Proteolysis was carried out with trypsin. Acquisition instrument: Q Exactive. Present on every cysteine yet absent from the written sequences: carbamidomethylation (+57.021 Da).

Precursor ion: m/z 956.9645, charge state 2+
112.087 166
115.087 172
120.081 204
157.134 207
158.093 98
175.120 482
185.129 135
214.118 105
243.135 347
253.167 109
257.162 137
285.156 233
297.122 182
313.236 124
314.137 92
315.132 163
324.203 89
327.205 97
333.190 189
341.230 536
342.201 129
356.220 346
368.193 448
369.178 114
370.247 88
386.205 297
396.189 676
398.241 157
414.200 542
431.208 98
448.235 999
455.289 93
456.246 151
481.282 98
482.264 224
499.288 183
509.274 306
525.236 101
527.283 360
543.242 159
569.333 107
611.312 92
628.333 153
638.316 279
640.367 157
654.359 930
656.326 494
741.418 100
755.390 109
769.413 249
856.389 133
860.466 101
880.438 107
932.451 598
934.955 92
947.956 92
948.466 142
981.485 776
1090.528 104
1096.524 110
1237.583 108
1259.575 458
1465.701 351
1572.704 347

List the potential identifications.
ALRPTDYDTGFLDCLR (confidence 99%)

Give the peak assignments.
175.120 y1; 448.235 y3; 880.438 y7; 981.485 y8; 1259.575 y10; 1572.704 y13; 185.129 b2; 341.230 b3; 654.359 b6; 932.451 b8; 1090.528 b10; 1237.583 b11; 1465.701 b13; 158.093 y1-NH3; 431.208 y3-NH3; 856.389 y14-NH3 2+; 324.203 b3-NH3; 157.134 a2; 313.236 a3; 947.956 p-H2O 2+; 314.137 int(PTD); 112.087 imm R-NH3; 120.081 imm F; 948.466 p-H2O 2+ iso1

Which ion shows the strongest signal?
The peak at m/z 448.235 is y3: the last 3 residues (CLR), charge 1+.

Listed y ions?
y1, y3, y7, y8, y10 and y13.

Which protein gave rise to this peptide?
Glucosamine 6-phosphate N-acetyltransferase (NCU01902, Q7SHA4), residues 29 to 44.